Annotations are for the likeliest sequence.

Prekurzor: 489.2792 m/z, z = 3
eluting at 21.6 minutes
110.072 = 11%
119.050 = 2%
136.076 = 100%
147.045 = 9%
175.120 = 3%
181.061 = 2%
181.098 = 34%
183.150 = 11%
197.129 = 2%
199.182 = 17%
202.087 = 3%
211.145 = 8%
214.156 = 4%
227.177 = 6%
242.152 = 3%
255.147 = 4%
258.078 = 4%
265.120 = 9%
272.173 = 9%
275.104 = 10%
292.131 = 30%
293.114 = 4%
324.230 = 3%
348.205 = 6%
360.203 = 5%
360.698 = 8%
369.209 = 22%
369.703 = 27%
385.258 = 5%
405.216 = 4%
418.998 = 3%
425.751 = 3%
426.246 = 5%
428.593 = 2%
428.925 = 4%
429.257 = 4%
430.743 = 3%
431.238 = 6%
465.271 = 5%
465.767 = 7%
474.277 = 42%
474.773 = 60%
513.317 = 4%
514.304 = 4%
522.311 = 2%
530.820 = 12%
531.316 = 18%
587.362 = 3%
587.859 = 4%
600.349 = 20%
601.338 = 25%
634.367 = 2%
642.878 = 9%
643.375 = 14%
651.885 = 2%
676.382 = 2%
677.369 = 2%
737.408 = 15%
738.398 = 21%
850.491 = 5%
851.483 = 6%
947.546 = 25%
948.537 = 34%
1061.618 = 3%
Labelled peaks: y1 +R at 175.120, y2 +P at 272.173, y3 +I at 385.258, y4 +Q[Deamidated] at 514.304, y5 +S at 601.338, y6 +H at 738.398, y6++ at 369.703, y7 +L at 851.483, y7++ at 426.246, y8 +P at 948.537, y8++ at 474.773, y9 +L at 1061.618, y9++ at 531.316, y10++ +I at 587.859, y11++ +Q at 651.885, b2 +YQ at 292.131, b3 +I at 405.216, y2-NH3 at 255.147, y6-H2O++ at 360.698, y8-H2O++ at 465.767, y9-H2O++ at 522.311, y11-H2O++ at 642.878, y11-NH3++ at 643.375, b2-NH3 at 275.104, internal LP-CO at 183.150, internal IL-CO at 199.182, internal LP at 211.145, internal QI-CO at 214.156, internal IL at 227.177, internal QI at 242.152, internal ILP at 324.230, internal PLH at 348.205, internal PLHSQ[Deamidated]I at 677.369, imm. H at 110.072, imm. Y at 136.076
Candidate: YQILPLHSQ[Deamidated]IPR
Probability: 98%
Mods: deamidation on Q9; Elemental formula: C68H108N18O18; Explained intensity: 65%; Source protein: ATP-dependent RNA helicase A (DHX9, Q08211); Precursor neutral mass: 1464.816 Da

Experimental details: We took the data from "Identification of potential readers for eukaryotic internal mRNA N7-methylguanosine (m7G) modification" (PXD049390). organism=Homo sapiens. Sample details: strain: HepG2; material: cell lysate; extract: biotinylated RNA probe streptavidin pull-down; fraction: gel band 02. The digestion used trypsin. Mass spectrometer: Orbitrap Fusion Lumos.